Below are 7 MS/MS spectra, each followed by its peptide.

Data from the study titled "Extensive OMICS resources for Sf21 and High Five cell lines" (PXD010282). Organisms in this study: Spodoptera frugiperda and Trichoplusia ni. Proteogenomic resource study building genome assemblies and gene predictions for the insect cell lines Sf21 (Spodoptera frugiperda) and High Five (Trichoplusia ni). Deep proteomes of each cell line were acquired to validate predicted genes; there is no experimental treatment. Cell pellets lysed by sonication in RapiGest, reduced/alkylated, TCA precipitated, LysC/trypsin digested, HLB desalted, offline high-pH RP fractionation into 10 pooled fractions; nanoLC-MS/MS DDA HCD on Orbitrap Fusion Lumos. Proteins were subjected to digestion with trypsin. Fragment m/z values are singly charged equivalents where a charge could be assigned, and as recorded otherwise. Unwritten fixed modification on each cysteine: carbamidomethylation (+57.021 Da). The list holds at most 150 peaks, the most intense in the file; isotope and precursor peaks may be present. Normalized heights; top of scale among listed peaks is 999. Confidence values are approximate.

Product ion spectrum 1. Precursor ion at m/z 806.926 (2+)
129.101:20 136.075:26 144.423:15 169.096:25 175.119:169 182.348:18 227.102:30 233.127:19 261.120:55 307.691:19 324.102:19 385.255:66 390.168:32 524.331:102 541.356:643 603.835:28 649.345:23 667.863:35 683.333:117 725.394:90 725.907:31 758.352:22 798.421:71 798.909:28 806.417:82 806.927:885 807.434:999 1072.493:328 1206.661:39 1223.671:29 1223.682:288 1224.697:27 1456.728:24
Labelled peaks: 175.119 (y_1 +R), 541.356 (y_4 +PLR), 1223.682 (y_11), 725.394 (y_13 2+ +PE), 261.120 (b_2 +YP), 390.168 (b_3 +E), 1072.493 (b_10), 524.331 (y_4-NH3), 1206.661 (y_11-NH3), 603.835 (y_11-NH3 2+), 667.863 (y_12-H2O 2+), 233.127 (a_2), 798.421 (p-NH3 2+), 806.927 (p 2+), 169.096 (PA internal), 227.102 (PE internal), 136.075 (immonium Y), 807.434 (p 2+ isotope)
Sequence: YPEPALQSADPLRR, probability 90%
Protein match: Pyrimidodiazepine synthase-like (LOC113501099, A0A7E5WB72)
Protein positions: 92-105
Neutral mass: 1611.837 Da

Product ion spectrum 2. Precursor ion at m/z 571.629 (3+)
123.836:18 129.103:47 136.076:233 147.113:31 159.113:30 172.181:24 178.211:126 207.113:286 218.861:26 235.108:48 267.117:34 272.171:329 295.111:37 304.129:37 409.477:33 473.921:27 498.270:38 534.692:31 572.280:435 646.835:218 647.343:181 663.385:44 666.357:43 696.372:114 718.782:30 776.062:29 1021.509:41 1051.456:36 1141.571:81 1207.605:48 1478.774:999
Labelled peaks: 272.171 (y_2 +PR), 498.270 (y_4 +PE), 666.357 (y_6 +PA), 646.835 (y_13 2+), 696.372 (y_14 2+ +V), 1478.774 (y_15 +S), 235.108 (b_2 +AY), 304.129 (b_3-H2O), 207.113 (a_2), 136.076 (immonium Y)
Sequence: AYSVGSRPGTAPAPEPR, probability 90%
Protein match: Insulin receptor substrate 1 (LOC113497656, A0A7E5VXQ7)
Protein positions: 550-566
Neutral mass: 1711.865 Da

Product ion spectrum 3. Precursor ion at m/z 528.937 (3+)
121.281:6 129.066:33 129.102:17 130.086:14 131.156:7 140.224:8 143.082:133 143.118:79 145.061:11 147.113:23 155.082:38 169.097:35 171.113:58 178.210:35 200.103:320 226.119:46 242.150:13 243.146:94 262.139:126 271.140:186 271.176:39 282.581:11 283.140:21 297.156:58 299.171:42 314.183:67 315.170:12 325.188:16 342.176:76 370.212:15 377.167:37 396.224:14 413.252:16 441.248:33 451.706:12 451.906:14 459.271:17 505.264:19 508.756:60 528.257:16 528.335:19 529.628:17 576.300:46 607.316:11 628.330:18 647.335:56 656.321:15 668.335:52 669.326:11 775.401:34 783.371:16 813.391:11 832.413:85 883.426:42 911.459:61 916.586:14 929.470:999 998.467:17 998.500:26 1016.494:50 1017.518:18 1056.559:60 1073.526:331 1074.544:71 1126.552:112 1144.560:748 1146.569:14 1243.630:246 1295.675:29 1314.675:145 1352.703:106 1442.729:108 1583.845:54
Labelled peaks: 147.113 (y_1 +K), 262.139 (y_2 +D), 377.167 (y_3 +D), 505.264 (y_4 +K), 576.300 (y_5 +A), 647.335 (y_6 +A), 775.401 (y_7 +Q), 832.413 (y_8 +G), 929.470 (y_9 +P), 1016.494 (y_10 +S), 508.756 (y_10 2+), 1073.526 (y_11 +G), 1144.560 (y_12 +A), 1243.630 (y_13 +V), 1314.675 (y_14 +A), 1442.729 (y_16 +GA), 143.082 (b_2 +AA), 200.103 (b_3 +G), 271.140 (b_4 +A), 342.176 (b_5 +A), 441.248 (b_6 +V), 129.102 (y_1-H2O), 130.086 (y_1-NH3), 315.170 (y_6-H2O 2+), 911.459 (y_9-H2O), 998.500 (y_10-H2O), 1126.552 (y_12-H2O), 243.146 (a_4), 314.183 (a_5), 413.252 (a_6), 129.066 (AG internal), 143.118 (AV-CO internal), 145.061 (GS internal), 155.082 (PG internal), 171.113 (AV internal), 242.150 (AAV internal), 271.176 (AAK internal), 283.140 (PGQ internal), 299.171 (GAAV internal)
Sequence: AAGAAVAGSPGQAAKDDK, probability 99%
Protein match: SWI/SNF-related matrix-associated actin-dependent regulator of chromatin subfamily E member 1-like isoform X1 (LOC113500358, A0A7E5W8B8)
Protein positions: 89-106
Neutral mass: 1583.789 Da

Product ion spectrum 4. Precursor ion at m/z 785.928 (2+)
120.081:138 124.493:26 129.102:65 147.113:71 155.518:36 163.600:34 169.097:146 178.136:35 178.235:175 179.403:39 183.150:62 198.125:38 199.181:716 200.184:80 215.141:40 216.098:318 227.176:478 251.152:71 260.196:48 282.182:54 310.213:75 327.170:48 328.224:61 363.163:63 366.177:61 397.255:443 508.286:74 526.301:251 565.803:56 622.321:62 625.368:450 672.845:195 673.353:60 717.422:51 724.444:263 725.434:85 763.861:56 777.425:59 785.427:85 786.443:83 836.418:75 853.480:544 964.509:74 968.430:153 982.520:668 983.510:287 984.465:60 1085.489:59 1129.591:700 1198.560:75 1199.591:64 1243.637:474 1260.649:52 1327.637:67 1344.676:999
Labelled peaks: 147.113 (y_1 +K), 260.196 (y_2 +L), 397.255 (y_3 +H), 526.301 (y_4 +E), 625.368 (y_5 +V), 724.444 (y_6 +V), 853.480 (y_7 +E), 982.520 (y_8 +E), 1129.591 (y_9 +F), 1243.637 (y_10 +N), 622.321 (y_10 2+), 1344.676 (y_11 +T), 672.845 (y_11 2+), 227.176 (b_2 +LL), 328.224 (b_3 +T), 129.102 (y_1-H2O), 508.286 (y_4-H2O), 964.509 (y_8-H2O), 310.213 (b_3-H2O), 199.181 (a_2), 777.425 (p-NH3 2+), 215.141 (LT internal), 216.098 (TN internal), 251.152 (HL internal), 366.177 (VEH internal), 120.081 (immonium F), 200.184 (a_2 isotope)
Sequence: LLTNFEEVVEHLK, probability 99%
Protein match: Metaxin-1 isoform X1 (LOC113503601, A0A7E5WMU3)
Protein positions: 61-73
Neutral mass: 1569.841 Da

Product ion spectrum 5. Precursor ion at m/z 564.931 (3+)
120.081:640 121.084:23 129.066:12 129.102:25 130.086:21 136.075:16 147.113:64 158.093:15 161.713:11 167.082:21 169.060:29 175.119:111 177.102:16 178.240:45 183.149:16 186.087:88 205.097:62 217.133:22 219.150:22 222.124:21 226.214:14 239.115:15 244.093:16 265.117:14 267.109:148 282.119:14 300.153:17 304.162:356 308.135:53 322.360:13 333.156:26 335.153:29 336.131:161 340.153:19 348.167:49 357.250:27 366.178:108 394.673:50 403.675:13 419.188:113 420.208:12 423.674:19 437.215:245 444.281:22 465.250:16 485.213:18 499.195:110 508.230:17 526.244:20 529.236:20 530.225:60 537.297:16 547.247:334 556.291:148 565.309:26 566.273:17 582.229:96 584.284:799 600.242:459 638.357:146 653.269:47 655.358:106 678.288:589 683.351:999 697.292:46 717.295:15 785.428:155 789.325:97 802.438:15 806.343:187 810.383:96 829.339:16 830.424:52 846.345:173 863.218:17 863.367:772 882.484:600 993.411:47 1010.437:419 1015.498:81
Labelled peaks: 175.119 (y_1 +R), 304.162 (y_2 +E), 419.188 (y_3 +D), 547.247 (y_4 +Q), 678.288 (y_5 +M), 806.343 (y_6 +Q), 403.675 (y_6 2+), 863.367 (y_7 +G), 1010.437 (y_8 +F), 267.109 (b_2 +HE), 366.178 (b_3 +V), 437.215 (b_4 +A), 584.284 (b_5 +F), 683.351 (b_6 +V), 830.424 (b_7 +F), 1015.498 (b_9 +GQ), 158.093 (y_1-NH3), 529.236 (y_4-H2O), 530.225 (y_4-NH3), 789.325 (y_6-NH3), 394.673 (y_6-H2O 2+), 846.345 (y_7-NH3), 423.674 (y_7-NH3 2+), 993.411 (y_8-NH3), 348.167 (b_3-H2O), 239.115 (a_2), 556.291 (a_5), 655.358 (a_6), 177.102 (FG-CO internal), 186.087 (GQ internal), 205.097 (FG internal), 244.093 (QD internal), 300.153 (EVA internal), 333.156 (FGQ internal), 465.250 (AFVF internal), 120.081 (immonium F), 121.084 (immonium F isotope)
Sequence: HEVAFVFGQMQDER, probability 99%
Neutral mass: 1691.771 Da

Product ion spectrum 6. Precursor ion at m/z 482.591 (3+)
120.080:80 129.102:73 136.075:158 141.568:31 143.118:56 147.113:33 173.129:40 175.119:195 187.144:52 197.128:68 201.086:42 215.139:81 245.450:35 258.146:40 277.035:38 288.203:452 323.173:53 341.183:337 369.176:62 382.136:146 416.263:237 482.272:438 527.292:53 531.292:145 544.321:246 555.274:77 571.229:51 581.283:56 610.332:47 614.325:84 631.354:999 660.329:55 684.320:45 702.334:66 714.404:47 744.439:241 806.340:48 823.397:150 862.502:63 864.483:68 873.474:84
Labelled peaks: 175.119 (y_1 +R), 288.203 (y_2 +L), 416.263 (y_3 +Q), 544.321 (y_4 +Q), 631.354 (y_5 +S), 744.439 (y_6 +L), 873.474 (y_7 +E), 215.139 (b_2 +LT), 702.334 (b_7), 527.292 (y_4-NH3), 614.325 (y_5-NH3), 197.128 (b_2-H2O), 555.274 (b_6-H2O), 684.320 (b_7-H2O), 187.144 (a_2), 201.086 (EA internal)
Sequence: LTASEAELSQQLR, probability 99%
Protein match: Nucleoprotein TPR (LOC113495827, A0A7E5VQQ7)
Protein positions: 150-162
Neutral mass: 1444.751 Da

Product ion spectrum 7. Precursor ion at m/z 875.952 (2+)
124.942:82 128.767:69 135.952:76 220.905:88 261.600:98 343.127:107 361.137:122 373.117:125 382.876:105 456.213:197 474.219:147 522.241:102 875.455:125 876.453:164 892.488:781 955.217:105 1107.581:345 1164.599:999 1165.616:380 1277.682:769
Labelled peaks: 892.488 (y_8), 1107.581 (y_10 +NT), 1164.599 (y_11 +G), 1277.682 (y_12 +L), 361.137 (b_4), 474.219 (b_5 +L), 343.127 (b_4-H2O), 456.213 (b_5-H2O)
Sequence: SGSELLGNTPLTTAFSR, probability 90%
Protein match: Proline-, glutamic acid- and leucine-rich protein 1-like isoform X1 (LOC113497688, A0A7E5VXV9)
Protein positions: 143-159
Neutral mass: 1749.889 Da